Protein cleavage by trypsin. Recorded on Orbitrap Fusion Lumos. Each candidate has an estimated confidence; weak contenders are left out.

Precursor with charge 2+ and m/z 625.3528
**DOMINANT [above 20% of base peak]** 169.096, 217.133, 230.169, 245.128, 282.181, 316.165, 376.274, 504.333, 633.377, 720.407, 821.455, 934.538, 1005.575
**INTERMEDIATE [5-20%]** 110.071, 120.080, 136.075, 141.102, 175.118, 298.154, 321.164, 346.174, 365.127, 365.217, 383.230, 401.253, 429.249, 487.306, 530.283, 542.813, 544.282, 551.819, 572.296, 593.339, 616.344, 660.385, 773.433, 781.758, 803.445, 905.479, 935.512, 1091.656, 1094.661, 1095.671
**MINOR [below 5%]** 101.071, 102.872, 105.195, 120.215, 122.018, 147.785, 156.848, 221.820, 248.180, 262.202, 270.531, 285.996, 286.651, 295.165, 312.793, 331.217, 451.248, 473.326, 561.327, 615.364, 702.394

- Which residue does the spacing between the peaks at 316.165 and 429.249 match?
  The residue mass of leucine or isoleucine (L/I) is 113.084, which matches the gap of 113.084.

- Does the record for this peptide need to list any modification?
  Yes, it is modified: a TMT 6/10/11-plex tag on K9.

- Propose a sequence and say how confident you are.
  1) FPALTSEQK(+229.16) (prob. 99%)

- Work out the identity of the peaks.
  821.455 → y5
720.407 → y4
230.169 → intact tag
245.128 → b2
1005.575 → y7
934.538 → y6
316.165 → b3
504.333 → y2
376.274 → y1
633.377 → y3
169.096 → int PA
282.181 → int PAL
217.133 → a2
551.819 → y8^2
401.253 → a4
120.080 → imm F
487.306 → y2-17
803.445 → y5-18
542.813 → y8-18^2
429.249 → b4
141.102 → int PA-28
616.344 → precursor-18^2
298.154 → b3-18
383.230 → int PALT
702.394 → y4-18
615.364 → y3-18
101.071 → imm Q

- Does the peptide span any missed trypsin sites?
  Zero.

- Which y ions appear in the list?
  y1, y2, y3, y4, y5, y6, y7 and y8.